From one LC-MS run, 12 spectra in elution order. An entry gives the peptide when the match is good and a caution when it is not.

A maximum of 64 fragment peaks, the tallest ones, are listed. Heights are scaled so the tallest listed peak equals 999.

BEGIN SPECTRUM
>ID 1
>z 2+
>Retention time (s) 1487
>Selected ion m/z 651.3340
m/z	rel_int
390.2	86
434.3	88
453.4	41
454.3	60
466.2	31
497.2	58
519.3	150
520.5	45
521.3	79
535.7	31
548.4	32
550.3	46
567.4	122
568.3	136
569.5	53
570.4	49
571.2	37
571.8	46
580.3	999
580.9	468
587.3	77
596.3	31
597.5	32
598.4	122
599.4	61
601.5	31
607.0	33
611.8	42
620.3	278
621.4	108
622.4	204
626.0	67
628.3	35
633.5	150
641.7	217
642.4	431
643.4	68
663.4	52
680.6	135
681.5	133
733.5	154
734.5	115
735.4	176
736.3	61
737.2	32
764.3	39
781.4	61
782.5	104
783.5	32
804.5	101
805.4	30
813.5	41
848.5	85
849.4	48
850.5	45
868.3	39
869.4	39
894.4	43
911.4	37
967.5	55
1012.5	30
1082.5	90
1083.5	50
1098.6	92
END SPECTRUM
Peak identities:
434.3	y4
521.3	y5 +S
622.4	y6 +T
735.4	y7 +I
848.5	y8 +I
580.3	y11(2+) +PDV
454.3	b5
567.4	b6 +I
781.4	b8 +IT
1098.6	b11 +SN[Deamidated]D
642.4	precursor-H2O(2+)
736.3	y7+i
849.4	y8+i
First choice: AAPDVIITSN[Deamidated]DGK (prob. 80%)

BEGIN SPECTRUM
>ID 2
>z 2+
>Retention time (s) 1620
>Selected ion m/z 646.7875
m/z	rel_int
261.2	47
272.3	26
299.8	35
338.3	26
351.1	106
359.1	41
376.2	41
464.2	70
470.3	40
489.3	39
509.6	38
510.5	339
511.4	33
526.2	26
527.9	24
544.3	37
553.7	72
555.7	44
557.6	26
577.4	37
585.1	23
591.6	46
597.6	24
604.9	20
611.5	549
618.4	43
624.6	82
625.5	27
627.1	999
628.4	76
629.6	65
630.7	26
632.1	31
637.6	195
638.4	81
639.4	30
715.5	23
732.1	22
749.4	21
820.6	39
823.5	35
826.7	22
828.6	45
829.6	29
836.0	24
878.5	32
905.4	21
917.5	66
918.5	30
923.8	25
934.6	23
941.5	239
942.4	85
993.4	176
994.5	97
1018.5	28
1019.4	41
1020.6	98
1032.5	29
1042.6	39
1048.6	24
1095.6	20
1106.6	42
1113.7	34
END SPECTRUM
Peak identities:
261.2	y2 +NK
376.2	y3 +D
489.3	y4 +L
618.4	y5 +E
749.4	y6 +M
878.5	y7 +E
993.4	y8 +D
1106.6	y9 +I
544.3	b5
917.5	b8 +MEL
1032.5	b9 +D
526.2	b5-H2O
272.3	a3
637.6	precursor-H2O(2+)
918.5	b8+i
994.5	y8+i
First choice: N[Deamidated]AIDEMELDNK (prob. 98%)

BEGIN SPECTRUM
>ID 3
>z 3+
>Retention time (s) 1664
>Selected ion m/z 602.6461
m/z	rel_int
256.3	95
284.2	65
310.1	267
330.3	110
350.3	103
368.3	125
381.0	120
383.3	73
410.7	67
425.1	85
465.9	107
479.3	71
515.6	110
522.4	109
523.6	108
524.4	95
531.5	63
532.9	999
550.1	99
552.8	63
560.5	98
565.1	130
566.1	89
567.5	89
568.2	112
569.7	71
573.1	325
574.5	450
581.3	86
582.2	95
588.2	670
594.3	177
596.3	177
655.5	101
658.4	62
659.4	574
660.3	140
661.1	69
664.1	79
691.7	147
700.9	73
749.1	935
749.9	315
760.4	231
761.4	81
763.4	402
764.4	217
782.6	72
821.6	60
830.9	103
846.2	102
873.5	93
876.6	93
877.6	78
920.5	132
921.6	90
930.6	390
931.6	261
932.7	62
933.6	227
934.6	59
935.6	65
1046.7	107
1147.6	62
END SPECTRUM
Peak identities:
310.1	y2 +YK
425.1	y3 +N[Deamidated]
659.4	y5 +PH
330.3	y5(2+)
760.4	y6 +T
873.5	y7 +I
930.6	y8 +G
465.9	y8(2+)
522.4	y9(2+) +L
763.4	b6
876.6	b7 +L
933.6	b8 +G
1046.7	b9 +I
1147.6	b10 +T
574.5	b10(2+)
691.7	b12(2+) +PH
749.1	b13(2+) +N[Deamidated]
821.6	b14-H2O(2+)
660.3	y5+i
761.4	y6+i
764.4	b6+i
931.6	y8+i
934.6	b8+i
First choice: KPM[Oxidation]YNILGITPHN[Deamidated]YK (prob. 98%)

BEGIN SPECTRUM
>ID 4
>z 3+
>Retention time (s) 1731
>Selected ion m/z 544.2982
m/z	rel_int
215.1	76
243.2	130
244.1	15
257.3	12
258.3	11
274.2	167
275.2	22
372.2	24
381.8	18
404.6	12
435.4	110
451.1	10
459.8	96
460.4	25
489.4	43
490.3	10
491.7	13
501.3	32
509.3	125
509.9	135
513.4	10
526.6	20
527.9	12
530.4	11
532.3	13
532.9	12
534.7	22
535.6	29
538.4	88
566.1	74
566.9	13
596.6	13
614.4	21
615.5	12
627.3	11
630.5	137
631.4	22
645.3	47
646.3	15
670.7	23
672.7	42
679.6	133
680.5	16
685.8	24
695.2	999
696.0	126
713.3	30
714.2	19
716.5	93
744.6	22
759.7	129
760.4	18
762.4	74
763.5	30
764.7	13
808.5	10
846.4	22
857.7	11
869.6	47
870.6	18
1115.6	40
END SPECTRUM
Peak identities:
274.2	y2 +VR
762.4	y6
459.8	y7(2+) +R
509.3	y8(2+) +V
566.1	y9(2+) +L
630.5	y10(2+) +E
695.2	y11(2+) +E
759.7	y12(2+) +E
243.2	b2 +LE
501.3	b4 +EE
614.4	b5 +L
713.3	b6 +V
869.6	b7 +R
435.4	b7(2+)
679.6	b11(2+)
215.1	a2
538.4	precursor-H2O(3+)
763.5	y6+i
870.6	b7+i
First choice: LEEELVRPIYN[Deamidated]VR (prob. 98%)

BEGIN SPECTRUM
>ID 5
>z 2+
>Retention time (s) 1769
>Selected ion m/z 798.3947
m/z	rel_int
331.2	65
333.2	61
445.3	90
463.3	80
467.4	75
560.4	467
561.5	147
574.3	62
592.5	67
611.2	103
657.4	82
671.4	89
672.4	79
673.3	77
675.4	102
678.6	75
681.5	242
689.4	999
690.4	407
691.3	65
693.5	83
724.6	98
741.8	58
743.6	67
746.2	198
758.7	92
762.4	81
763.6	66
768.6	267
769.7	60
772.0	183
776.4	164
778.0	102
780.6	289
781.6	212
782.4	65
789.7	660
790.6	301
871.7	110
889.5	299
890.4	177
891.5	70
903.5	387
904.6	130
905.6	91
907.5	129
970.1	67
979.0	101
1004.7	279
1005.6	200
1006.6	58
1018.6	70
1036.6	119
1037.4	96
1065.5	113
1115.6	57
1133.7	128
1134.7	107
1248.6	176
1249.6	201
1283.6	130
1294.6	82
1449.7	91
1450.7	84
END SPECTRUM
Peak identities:
560.4	y5
689.4	y6 +E
903.5	y8 +TI
1004.7	y9 +T
1133.7	y10 +E
681.5	y12(2+) +ID
463.3	b4
592.5	b5 +E
693.5	b6 +T
907.5	b8 +TI
1036.6	b9 +E
1449.7	b13
671.4	y6-H2O
1115.6	y10-H2O
574.3	b5-H2O
675.4	b6-H2O
776.4	b7-H2O
889.5	b8-H2O
1018.6	b9-H2O
445.3	b4-H2O or y4
1248.6	y11 or b11-NH3
789.7	precursor-H2O(2+)
561.5	y5+i
690.4	y6+i
890.4	b8-H2O+i
904.6	y8+i
1005.6	y9+i
1037.4	b9+i
1134.7	y10+i
1450.7	b13+i
First choice: FSIDETTIEN[Deamidated]NALK (prob. 60%); alternatively FSIDETTIENN[Deamidated]ALK (prob. 40%)
Same sequence; the site is what is uncertain.

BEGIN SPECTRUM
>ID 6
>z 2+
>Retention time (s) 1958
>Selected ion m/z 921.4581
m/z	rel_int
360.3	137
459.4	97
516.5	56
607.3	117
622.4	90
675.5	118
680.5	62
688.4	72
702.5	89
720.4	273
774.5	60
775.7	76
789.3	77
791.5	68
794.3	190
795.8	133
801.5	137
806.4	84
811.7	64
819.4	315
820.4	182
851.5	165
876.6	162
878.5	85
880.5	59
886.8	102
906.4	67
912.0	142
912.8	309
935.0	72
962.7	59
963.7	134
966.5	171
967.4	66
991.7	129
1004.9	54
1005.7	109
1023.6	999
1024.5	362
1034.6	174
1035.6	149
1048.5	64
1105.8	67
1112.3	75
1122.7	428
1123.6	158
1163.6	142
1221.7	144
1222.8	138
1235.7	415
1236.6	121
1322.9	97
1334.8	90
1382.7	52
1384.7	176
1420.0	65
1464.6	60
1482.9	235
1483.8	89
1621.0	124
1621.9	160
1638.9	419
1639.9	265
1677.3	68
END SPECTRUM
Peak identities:
360.3	y4
459.4	y5 +V
622.4	y6 +Y
851.5	y9 +GN[Deamidated]G
966.5	y10 +D
1023.6	y11 +G
1122.7	y12 +V
1235.7	y13 +I
1334.8	y14 +V
607.3	b5
720.4	b6 +I
819.4	b7 +V
876.6	b8 +G
991.7	b9 +D
1048.5	b10 +G
1163.6	b11 +N[Deamidated]
1482.9	b14 +GYV
1638.9	b16 +GV
702.5	b6-H2O
801.5	b7-H2O
1464.6	b14-H2O
1621.9	b16-NH3
791.5	a7
912.8	precursor-H2O(2+)
820.4	b7+i
967.4	y10+i
1024.5	y11+i
1123.6	y12+i
1236.6	y13+i
1483.8	b14+i
1639.9	b16+i
First choice: FSC[Carbamidomethyl]LVIVGDGN[Deamidated]GYVGVGK (prob. 95%)

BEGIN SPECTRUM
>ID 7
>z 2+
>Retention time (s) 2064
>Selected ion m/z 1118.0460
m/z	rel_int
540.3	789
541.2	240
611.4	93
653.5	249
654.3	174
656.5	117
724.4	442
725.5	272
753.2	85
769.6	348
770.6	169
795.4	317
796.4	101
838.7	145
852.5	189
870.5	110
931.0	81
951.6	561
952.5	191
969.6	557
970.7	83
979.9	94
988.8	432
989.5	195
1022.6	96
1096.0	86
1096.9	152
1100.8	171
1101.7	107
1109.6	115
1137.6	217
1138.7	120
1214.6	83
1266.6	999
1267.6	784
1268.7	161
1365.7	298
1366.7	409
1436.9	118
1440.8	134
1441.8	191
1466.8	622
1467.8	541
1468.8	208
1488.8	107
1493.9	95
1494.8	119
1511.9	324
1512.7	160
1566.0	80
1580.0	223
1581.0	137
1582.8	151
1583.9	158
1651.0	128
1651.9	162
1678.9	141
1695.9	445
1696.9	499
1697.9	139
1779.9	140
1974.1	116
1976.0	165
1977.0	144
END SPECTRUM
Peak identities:
540.3	y4
653.5	y5 +I
724.4	y6 +A
795.4	y7 +A
1022.6	y9 +NL
1137.6	y10 +N[Deamidated]
1266.6	y11 +E
1365.7	y12 +V
1466.8	y13 +T
1580.0	y14 +I
1651.0	y15 +A
1779.9	y16 +E
1976.0	y18 +PV
988.8	y18(2+)
656.5	b6
769.6	b7 +I
870.5	b8 +T
969.6	b9 +V
1440.8	b13
1511.9	b14 +A
1582.8	b15 +A
1695.9	b16 +I
1974.1	b18 +DY
852.5	b8-H2O
951.6	b9-H2O
1494.8	b14-NH3
1678.9	b16-NH3
541.2	y4+i
725.5	y6+i
770.6	b7+i
796.4	y7+i
952.5	b9-H2O+i
970.7	b9+i
1138.7	y10+i
1267.6	y11+i
1467.8	y13+i
1512.7	b14+i
1581.0	y14+i
1583.9	b15+i
1651.9	y15+i
1696.9	b16+i
1977.0	y18+i
First choice: VC[Carbamidomethyl]PVEAITVEN[Deamidated]NLAAIDYDK (prob. 80%); alternatively VC[Carbamidomethyl]PVEAITVENN[Deamidated]LAAIDYDK (prob. 15%)
Same sequence; the site is what is uncertain.

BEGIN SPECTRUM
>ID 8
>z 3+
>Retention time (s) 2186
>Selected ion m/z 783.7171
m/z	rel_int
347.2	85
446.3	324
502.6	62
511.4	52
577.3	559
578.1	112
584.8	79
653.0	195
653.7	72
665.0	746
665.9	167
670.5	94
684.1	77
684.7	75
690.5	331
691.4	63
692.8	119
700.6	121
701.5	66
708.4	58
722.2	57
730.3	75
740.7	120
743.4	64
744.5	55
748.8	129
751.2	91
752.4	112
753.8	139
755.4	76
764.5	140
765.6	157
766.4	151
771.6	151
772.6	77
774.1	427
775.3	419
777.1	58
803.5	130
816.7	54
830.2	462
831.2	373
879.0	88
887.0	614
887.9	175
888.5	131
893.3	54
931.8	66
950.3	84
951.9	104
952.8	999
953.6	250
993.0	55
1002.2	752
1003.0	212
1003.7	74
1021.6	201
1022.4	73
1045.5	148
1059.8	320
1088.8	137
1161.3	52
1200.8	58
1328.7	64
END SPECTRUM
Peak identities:
347.2	y3 +DGR
446.3	y4 +V
577.3	y5 +M
690.5	y6 +L
1045.5	y9 +EII
1328.7	y12 +PGE
665.0	y12(2+)
700.6	y13(2+) +A
764.5	b7
950.3	b9 +GE
1021.6	b10 +A
511.4	b10(2+)
653.0	b13(2+) +PGE
774.1	b15(2+) +EI
830.2	b16(2+) +I
887.0	b17(2+) +L
952.8	b18(2+) +M
1002.2	b19(2+) +V
1059.8	b20(2+) +D
708.4	b14-H2O(2+)
803.5	y7 or b8-H2O
691.4	y6+i
1022.4	b10+i
First choice: N[Deamidated]HVLSPDGEAPGEEIILMVDGR (prob. 80%)

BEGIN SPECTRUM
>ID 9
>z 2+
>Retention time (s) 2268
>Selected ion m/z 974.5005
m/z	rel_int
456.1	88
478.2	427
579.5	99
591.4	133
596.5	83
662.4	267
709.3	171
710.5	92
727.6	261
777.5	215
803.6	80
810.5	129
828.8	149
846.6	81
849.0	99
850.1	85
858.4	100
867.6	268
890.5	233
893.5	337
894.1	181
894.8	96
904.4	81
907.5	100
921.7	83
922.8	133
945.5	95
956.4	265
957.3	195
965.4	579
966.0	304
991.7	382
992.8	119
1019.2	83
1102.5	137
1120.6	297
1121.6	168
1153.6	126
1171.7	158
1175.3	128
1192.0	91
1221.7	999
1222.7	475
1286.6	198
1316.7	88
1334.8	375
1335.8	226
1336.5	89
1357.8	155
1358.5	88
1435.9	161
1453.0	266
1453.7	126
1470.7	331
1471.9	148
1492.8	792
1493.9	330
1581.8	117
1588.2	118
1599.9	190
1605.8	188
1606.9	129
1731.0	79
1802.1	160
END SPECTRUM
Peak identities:
478.2	y4
591.4	y5 +I
662.4	y6 +A
777.5	y7 +D
890.5	y8 +L
991.7	y9 +T
1120.6	y10 +E
1221.7	y11 +T
1334.8	y12 +L
1435.9	y13 +T
1492.8	y14 +G
1605.8	y15 +I
803.6	y15(2+)
867.6	y16(2+) +Q
456.1	b4
727.6	b7 +GTL
1171.7	b11
1286.6	b12 +D
1357.8	b13 +A
1470.7	b14 +I
1599.9	b15 +E
1731.0	b16 +M
1802.1	b17 +A
1102.5	y10-H2O
1316.7	y12-H2O
596.5	b6-H2O
709.3	b7-H2O
810.5	b8-H2O
1153.6	b11-H2O
1581.8	b15-H2O
965.4	precursor-H2O(2+)
992.8	y9+i
1121.6	y10+i
1222.7	y11+i
1335.8	y12+i
1471.9	b14+i
1493.9	y14+i
1606.9	y15+i
First choice: VN[Deamidated]QIGTLTETLDAIEMAK (prob. 85%); alternatively VNQ[Deamidated]IGTLTETLDAIEMAK (prob. 15%)
Same sequence; the site is what is uncertain.

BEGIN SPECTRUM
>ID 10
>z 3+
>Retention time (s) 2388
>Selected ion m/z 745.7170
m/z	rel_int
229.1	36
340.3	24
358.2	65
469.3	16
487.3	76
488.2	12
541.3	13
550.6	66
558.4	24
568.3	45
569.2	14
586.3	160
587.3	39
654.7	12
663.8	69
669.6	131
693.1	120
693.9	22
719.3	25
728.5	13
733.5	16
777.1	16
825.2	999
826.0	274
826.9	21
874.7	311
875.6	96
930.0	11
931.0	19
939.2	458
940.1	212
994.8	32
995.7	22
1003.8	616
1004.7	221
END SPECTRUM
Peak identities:
719.3	y13(2+)
825.2	y15(2+) +PD
874.7	y16(2+) +V
939.2	y17(2+) +E
1003.8	y18(2+) +E
669.6	y18(3+)
229.1	b2 +DL
358.2	b3 +E
487.3	b4 +E
586.3	b5 +V
340.3	b3-H2O
568.3	b5-H2O
558.4	a5
488.2	b4+i
569.2	b5-H2O+i
587.3	b5+i
First choice: DLEEVPDMVLDALNIHPVSK as its M+1 isotope (prob. 85%)

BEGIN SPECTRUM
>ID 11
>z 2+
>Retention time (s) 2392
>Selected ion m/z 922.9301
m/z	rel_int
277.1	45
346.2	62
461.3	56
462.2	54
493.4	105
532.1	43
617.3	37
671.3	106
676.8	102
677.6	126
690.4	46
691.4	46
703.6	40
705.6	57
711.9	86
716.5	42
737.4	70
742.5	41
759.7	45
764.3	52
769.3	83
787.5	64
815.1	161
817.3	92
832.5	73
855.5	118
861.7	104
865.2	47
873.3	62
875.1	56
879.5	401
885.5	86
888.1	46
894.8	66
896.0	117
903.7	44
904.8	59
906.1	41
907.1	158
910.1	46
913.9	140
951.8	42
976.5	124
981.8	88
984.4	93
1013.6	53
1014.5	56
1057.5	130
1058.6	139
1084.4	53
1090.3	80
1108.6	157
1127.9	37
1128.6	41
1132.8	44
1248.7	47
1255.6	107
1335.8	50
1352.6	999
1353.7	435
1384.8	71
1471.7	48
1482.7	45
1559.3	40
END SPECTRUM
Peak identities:
461.3	y4
703.6	y6 +IE
832.5	y7 +E
1108.6	y9 +FE
1352.6	y11 +PF
676.8	y11(2+)
815.1	y13(2+) +FE
493.4	b4
737.4	b6 +PF
1013.6	b8 +FE
1384.8	b11 +EIE
1471.7	b12 +S
1335.8	y11-NH3
346.2	b3-H2O
1255.6	b10 or y10
913.9	precursor-H2O(2+)
1353.7	y11+i
First choice: N[Deamidated]TFEPFFEEIESNLK (prob. 95%)

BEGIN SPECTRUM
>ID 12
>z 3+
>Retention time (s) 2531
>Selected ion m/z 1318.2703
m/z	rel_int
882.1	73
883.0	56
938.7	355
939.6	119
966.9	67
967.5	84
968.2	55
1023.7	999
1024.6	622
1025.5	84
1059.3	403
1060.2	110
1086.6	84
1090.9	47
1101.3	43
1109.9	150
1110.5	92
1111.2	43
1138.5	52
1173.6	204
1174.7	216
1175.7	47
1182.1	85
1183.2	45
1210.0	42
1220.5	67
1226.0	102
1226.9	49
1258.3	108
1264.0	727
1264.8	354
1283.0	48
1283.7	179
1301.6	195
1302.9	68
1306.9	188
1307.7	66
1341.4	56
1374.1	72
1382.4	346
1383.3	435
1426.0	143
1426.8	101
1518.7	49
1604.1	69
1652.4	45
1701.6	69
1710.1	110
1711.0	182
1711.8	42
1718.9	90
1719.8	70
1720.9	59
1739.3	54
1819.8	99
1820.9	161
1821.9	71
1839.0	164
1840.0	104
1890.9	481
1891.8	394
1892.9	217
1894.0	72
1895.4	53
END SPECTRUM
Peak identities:
1086.6	y11
1173.6	y12 +S
1301.6	y13 +Q
1718.9	y18
1819.8	y19 +T
1890.9	y20 +A
1283.7	y13-H2O
1719.8	y18+i
First choice: LFEDGAEEVHEMM[Oxidation]EDLGIATGSSDAQSPEGATIGSLIE as its M+1 isotope (prob. 30%); alternatively LFEDGAEEVHEM[Oxidation]MEDLGIATGSSDAQSPEGATIGSLIE as its M+1 isotope (prob. 30%)
Same sequence; the site is what is uncertain.

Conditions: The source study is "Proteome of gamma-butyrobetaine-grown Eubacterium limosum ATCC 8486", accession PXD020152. Species sampled: Eubacterium limosum. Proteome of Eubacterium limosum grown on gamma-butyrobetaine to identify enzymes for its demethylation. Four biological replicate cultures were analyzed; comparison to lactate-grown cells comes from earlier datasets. Sample details: strain: ATCC 8486; genome: CP019962.1; material: cells; treatment: gamma-butyrobetaine as growth substrate; dose: 50 mM; medium: defined anaerobic low salt medium. Enzyme: trypsin. Measurements were performed with Orbitrap Fusion as the instrument. The fragment scans are low resolution (about ±0.5 m/z).